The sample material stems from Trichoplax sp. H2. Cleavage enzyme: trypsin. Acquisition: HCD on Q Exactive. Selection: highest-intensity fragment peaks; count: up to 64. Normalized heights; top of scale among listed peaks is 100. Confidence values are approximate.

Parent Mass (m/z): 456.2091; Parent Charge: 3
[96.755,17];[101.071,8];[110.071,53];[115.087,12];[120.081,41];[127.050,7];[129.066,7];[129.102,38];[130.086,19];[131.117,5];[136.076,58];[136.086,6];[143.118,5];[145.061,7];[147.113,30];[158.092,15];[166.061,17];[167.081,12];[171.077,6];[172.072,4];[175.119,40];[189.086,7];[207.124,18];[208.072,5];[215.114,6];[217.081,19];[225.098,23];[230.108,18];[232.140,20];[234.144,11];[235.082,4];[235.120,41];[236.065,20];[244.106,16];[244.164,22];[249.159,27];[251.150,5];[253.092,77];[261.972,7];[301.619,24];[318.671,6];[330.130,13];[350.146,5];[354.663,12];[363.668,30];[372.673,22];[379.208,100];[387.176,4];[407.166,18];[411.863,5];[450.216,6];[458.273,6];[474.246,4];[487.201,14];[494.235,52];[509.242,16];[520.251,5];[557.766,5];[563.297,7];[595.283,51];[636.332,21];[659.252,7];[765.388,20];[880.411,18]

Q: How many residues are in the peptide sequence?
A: Residues: 12.

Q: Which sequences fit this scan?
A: DHPHN[Deamidated]GLTDFGR, probability 99%

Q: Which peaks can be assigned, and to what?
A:
110.071,Imm-H
120.081,Imm-F
127.050,b2 2+
158.092,y1-NH3
175.119,y1
189.086,int(TD-CO)
207.124,int(HP-CO)
215.114,y2-NH3
217.081,int(TD)
225.098,a2
232.140,y2
235.082,b2-H2O
235.120,int(HP)
244.106,b4 2+
253.092,b2
301.619,b5 2+
330.130,b6 2+
350.146,b3
379.208,y3
407.166,int(PHN[Deamidated]G)
487.201,b4
494.235,y4
509.242,y9 2+
520.251,int(PHN[Deamidated]GL)
557.766,y10 2+
595.283,y5
659.252,b6
765.388,y7
880.411,y8

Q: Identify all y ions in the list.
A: y1, y2, y3, y4, y5, y7, y8, y9 and y10.

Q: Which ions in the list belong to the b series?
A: b2, b3, b4, b5 and b6.

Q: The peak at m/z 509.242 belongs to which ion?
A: The ion at m/z 509.242 is y9 2+, corresponding to the last 9 residues (HNGLTDFGR), charge 2+.